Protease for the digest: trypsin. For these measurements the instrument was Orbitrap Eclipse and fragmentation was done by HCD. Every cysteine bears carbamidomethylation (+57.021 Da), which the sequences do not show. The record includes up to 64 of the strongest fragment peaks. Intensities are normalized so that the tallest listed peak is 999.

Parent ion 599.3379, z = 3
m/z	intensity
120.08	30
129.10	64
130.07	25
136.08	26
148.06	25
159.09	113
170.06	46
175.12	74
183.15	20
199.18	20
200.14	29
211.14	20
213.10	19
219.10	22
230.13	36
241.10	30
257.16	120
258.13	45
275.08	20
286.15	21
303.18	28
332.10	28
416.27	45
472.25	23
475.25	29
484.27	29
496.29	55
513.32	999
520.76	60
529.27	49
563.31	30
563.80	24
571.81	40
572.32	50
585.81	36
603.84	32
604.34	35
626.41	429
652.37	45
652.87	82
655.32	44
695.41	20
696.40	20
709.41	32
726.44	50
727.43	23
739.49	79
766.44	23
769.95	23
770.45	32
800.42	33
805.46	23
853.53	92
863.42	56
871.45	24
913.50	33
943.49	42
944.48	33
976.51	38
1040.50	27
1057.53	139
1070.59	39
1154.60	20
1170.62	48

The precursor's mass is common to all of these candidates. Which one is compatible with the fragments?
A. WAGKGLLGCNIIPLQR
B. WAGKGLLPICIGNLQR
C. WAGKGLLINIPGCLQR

A, which is WAGKGLLGCNIIPLQR. Number of matched b and y ions: 19 for A, 8 for B and 8 for C.

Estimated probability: 99%
Ion assignments: 175.12 y1; 303.18 y2; 416.27 y3; 513.32 y4; 257.16 y4^2; 626.41 y5; 739.49 y6; 853.53 y7; 1070.59 y9; 769.95 y14^2; 805.46 y15^2; 258.13 b2; 726.44 b7; 943.49 b9; 472.25 b9^2; 1057.53 b10; 529.27 b10^2; 1170.62 b11; 585.81 b11^2; 286.15 y2-NH3; 496.29 y4-NH3; 709.41 b7-NH3; 766.44 b8-NH3; 1040.50 b10-NH3; 520.76 b10-NH3^2; 230.13 a2; 183.15 int IP-CO; 211.14 int IP; 275.08 int CN; 332.10 int GCN; 159.09 immonium W; 770.45 y14^2 13C